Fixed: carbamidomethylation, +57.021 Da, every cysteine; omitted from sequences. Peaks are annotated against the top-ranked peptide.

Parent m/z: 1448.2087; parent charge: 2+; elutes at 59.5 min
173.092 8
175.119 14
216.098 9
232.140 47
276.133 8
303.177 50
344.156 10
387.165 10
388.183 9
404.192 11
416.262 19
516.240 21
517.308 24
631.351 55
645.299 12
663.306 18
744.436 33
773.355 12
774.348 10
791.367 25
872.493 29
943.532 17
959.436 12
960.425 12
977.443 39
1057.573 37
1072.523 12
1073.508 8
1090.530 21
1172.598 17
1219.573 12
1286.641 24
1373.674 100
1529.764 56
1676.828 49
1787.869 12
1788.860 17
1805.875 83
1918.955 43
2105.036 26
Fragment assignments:
175.12	y1 +R
232.14	y2 +G
303.18	y3 +A
416.26	y4 +L
517.31	y5 +T
631.35	y6 +N
744.44	y7 +I
872.49	y8 +Q
943.53	y9 +A
1057.57	y10 +N
1172.60	y11 +D
1286.64	y12 +N
1373.67	y13 +S
1529.76	y14 +K[+27.9949]
1676.83	y15 +F
1805.88	y16 +E
1918.96	y17 +I
2105.04	y18 +W
173.09	b2 +AT
388.18	b4 +SQ
516.24	b5 +Q
663.31	b6 +F
791.37	b7 +Q
977.44	b8 +W
1090.53	b9 +I
1219.57	b10 +E
1787.87	y16-H2O
1788.86	y16-NH3
645.30	b6-H2O
773.36	b7-H2O
774.35	b7-NH3
959.44	b8-H2O
960.43	b8-NH3
1072.52	b9-H2O
1073.51	b9-NH3
216.10	internal SQ
276.13	internal QF
344.16	internal SQQ
404.19	internal QQF
Ranked matches:
* ATSQQFQWIEFK[+27.9949]SNDNAQINTLAGR (good)
Precursor mass error: +2.8 ppm
Cleavages seen: 22 of 24
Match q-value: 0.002
Precursor neutral mass: 2894.403 Da

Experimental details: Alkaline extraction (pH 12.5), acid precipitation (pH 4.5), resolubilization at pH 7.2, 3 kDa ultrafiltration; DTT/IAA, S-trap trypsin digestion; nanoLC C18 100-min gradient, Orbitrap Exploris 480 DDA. Experimental condition: organism: Brassica napus; material: rapeseed protein isolate; extract: alkaline extraction, acid precipitation, soluble at pH 7.2, ultrafiltration 3 kDa. The peptides result from digestion with trypsin. Acquired on Orbitrap Exploris 480 with HCD.